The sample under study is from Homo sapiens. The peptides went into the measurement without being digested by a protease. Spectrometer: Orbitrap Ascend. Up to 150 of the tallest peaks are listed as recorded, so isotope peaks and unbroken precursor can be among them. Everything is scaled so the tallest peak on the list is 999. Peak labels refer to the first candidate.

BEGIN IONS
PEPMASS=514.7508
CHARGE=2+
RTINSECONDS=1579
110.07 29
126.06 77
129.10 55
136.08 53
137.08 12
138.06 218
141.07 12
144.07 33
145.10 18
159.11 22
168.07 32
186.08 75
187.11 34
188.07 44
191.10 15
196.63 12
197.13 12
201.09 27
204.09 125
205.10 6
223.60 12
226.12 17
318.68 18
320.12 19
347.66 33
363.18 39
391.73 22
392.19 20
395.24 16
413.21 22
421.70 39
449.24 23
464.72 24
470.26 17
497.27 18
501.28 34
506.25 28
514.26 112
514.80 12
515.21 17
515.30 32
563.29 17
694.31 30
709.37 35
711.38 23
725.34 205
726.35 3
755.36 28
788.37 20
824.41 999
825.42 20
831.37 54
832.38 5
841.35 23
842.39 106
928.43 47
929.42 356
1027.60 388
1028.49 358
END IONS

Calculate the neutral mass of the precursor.
Subtract 1.00728 from the m/z and multiply the result by 2: 1027.487 Da.

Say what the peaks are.
y1 +W 205.10, y2 +D 320.12, y6 755.36, y7 +S 842.39, y7(2+) 421.70, y8 +S 929.42, b2 +VS 187.11, b5 +SAR 501.28, b7 +HA 709.37, b8 +D 824.41, a2 159.11, prec 1028.49, immonium H 110.07, b8 M+1 825.42

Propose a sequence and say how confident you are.
VSSARHADW [almost certain, 99%]